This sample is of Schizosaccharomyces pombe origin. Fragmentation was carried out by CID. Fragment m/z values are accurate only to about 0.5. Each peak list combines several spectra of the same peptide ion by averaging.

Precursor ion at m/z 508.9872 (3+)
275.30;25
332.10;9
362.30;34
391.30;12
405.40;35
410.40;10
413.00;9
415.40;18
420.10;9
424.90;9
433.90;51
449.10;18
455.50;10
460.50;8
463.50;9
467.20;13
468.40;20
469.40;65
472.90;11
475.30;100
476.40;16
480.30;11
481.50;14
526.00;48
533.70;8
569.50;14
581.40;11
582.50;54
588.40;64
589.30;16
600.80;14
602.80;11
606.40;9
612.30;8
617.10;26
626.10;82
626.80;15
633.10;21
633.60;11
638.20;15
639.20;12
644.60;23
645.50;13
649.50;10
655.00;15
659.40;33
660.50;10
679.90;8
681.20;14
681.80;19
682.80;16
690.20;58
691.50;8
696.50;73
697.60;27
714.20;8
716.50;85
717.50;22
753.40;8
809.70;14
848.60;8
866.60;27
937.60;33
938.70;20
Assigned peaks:
275.30: y3
362.30: y4
475.30: y5
588.40: y6
659.40: y7
716.50: y8
415.40: y9++
472.90: y10++
468.40: b4
581.40: b5
696.50: b6
405.40: b7++
866.60: b8
433.90: b8++
937.60: b9
469.40: b9++
526.00: b10++
582.50: b11++
626.10: b12++
690.20: b14++
848.60: b8-H2O
460.50: b9-H2O++
617.10: b12-H2O++
476.40: y5 isotope
589.30: y6 isotope
660.50: y7 isotope
697.60: b6 isotope
717.50: y8 isotope
938.70: b9 isotope
ID: RVIVLDLGALISGAK (very high, 99%)
Modifications: none; Theoretical neutral mass: 1523.9399 Da; Explained intensity: 72%; Protein: Heat shock protein 78, mitochondrial (hsp78, O74402); Protein positions: 169-183; Taxon: Schizosaccharomyces pombe; Order not fixed by the main ion series: R1-V4, G13-A14